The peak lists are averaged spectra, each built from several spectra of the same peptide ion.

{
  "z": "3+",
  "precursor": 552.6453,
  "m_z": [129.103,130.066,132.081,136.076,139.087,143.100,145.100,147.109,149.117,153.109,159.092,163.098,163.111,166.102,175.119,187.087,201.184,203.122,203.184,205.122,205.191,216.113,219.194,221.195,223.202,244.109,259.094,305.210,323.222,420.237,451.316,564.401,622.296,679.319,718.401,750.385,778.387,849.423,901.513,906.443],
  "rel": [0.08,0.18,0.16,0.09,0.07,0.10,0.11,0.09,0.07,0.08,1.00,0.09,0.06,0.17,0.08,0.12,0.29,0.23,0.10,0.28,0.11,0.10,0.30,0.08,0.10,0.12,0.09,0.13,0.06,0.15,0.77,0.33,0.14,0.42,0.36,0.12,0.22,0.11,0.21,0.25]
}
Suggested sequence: (itraq8)-DSDGVAGWIK(itraq8)
Conf.: secure, 99%
Also possible: none close
Modifications: an iTRAQ 8-plex tag on the N-terminus and an iTRAQ 8-plex tag on K10
Formula: C60[13C]14H118N18[15N]2O22
Bonds covered: 8 of 9
Organism: Escherichia coli
Residues the ladder does not order: S2-D3
What each peak is: {"451.32": "y1", "564.40": "y2", "420.24": "b1", "622.30": "b3", "679.32": "b4", "778.39": "b5", "849.42": "b6", "906.44": "b7", "750.39": "a5", "216.11": "internal-GW-CO", "244.11": "internal-GW", "159.09": "W immonium", "305.21": "whole tag"}

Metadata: organism=Escherichia coli. Fragmentation = HCD.